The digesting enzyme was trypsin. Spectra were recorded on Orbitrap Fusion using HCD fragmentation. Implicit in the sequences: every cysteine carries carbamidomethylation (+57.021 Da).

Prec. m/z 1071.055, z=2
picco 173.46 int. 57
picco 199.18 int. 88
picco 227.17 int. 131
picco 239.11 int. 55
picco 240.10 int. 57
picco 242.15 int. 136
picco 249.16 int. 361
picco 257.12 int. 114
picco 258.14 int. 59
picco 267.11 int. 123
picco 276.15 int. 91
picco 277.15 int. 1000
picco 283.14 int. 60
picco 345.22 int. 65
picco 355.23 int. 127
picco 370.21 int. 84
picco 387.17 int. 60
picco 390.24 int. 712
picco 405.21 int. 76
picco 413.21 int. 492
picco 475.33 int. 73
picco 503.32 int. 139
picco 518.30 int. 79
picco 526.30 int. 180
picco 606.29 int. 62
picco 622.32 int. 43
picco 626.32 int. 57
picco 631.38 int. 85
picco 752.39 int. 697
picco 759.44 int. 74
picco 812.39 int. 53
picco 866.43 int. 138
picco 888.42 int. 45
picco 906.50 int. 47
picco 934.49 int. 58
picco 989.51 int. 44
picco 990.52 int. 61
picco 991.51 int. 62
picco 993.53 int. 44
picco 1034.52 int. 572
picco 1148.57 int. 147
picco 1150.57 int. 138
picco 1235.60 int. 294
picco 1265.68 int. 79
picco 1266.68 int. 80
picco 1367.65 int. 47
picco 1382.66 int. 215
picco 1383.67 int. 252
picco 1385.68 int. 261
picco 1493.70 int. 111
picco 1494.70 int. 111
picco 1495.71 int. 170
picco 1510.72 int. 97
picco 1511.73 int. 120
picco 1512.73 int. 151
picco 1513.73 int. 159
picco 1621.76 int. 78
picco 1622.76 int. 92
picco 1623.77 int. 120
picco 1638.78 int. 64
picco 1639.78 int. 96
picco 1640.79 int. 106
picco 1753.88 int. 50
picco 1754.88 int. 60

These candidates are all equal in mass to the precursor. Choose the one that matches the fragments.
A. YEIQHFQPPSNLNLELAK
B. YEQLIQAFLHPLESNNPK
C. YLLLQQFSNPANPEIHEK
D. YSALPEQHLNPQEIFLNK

C fits best. b and y ion matches: 1 for A, 2 for B, 19 for C and 1 for D.

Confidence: 0.99
Explained peaks: 276.15 -> y2; 413.21 -> y3; 526.30 -> y4; 752.39 -> y6; 866.43 -> y7; 1034.52 -> y9; 1148.57 -> y10; 1235.60 -> y11; 1382.66 -> y12; 1510.72 -> y13; 1638.78 -> y14; 989.51 -> y17++; 277.15 -> b2; 390.24 -> b3; 503.32 -> b4; 631.38 -> b5; 759.44 -> b6; 906.50 -> b7; 993.53 -> b8; 258.14 -> y2-H2O; 1493.70 -> y13-NH3; 1621.76 -> y14-NH3; 249.16 -> a2; 475.33 -> a4; 199.18 -> LL-CO internal; 227.17 -> LL internal; 239.11 -> HE-CO internal; 242.15 -> LQ internal; 257.12 -> QQ internal; 267.11 -> HE internal; 283.14 -> NPA internal; 355.23 -> LLQ internal; 370.21 -> LQQ internal; 606.29 -> PEIHE internal; 622.32 -> PANPEI internal; 1383.67 -> y12 iso1; 1494.70 -> y13-NH3 iso1; 1495.71 -> y13-NH3 iso2; 1511.73 -> y13 iso1; 1512.73 -> y13 iso2; 1513.73 -> y13 iso3; 1622.76 -> y14-NH3 iso1; 1623.77 -> y14-NH3 iso2; 1639.78 -> y14 iso1; 1640.79 -> y14 iso2